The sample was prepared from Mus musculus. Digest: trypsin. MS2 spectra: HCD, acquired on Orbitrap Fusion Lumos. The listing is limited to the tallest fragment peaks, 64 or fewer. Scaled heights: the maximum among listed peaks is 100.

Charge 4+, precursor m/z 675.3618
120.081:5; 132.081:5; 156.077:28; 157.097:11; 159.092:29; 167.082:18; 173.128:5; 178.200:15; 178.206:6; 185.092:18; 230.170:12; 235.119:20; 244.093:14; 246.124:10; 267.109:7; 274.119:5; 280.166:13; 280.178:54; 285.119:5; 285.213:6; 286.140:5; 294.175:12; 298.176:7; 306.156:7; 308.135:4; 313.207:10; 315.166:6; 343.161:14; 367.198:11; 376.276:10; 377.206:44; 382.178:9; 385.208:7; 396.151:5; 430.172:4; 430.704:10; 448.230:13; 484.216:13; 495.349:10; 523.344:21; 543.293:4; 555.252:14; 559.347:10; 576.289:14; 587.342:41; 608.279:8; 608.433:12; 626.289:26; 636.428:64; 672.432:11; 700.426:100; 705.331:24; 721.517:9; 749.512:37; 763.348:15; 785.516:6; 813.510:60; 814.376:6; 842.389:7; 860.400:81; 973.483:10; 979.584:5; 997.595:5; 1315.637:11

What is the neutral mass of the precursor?
2697.418 Da, which is the difference m/z − 1.00728 multiplied by 4.

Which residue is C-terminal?
H, that is, histidine.

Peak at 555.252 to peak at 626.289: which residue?
The distance between the peaks is 71.037, which fits the residue mass of alanine (A), 71.037.

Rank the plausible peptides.
(+229.16)-M(+15.99)PILIPSLSWGGEVIPHAAAQEH
Est. probability: 99%

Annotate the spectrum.
y1 (156.077) | internal-PS-CO (157.097) | Imm-W (159.092) | internal-PS-H2O (167.082) | internal-PS (185.092) | tag ion (230.170) | internal-PH (235.119) | internal-GGE (244.093) | internal-SW-CO (246.124) | y2-H2O (267.109) | internal-SW (274.119) | internal-IPS-H2O (280.166) | y2 (285.119) | internal-GEV (286.140) | internal-IPS (298.176) | internal-PHA (306.156) | internal-GGEV (343.161) | b1 (377.206) | y7²⁺ (382.178) | internal-PSLS (385.208) | y3-NH3 (396.151) | internal-WGGE (430.172) | y8²⁺ (430.704) | internal-PHAAA (448.230) | y4 (484.216) | b3-CH4SO (523.344) | y5 (555.252) | a3 (559.347) | internal-PHAAAQ (576.289) | b3 (587.342) | y6-H2O (608.279) | y6 (626.289) | b4-CH4SO (636.428) | a4 (672.432) | b4 (700.426) | b5-CH4SO (749.512) | y7 (763.348) | a5 (785.516) | b5 (813.510) | y8-H2O (842.389) | y8 (860.400) | y9 (973.483) | b7-H2O (979.584) | b7 (997.595) | y13 (1315.637)

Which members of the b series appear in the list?
b1, b3, b4, b5 and b7.

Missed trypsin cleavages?
There are none.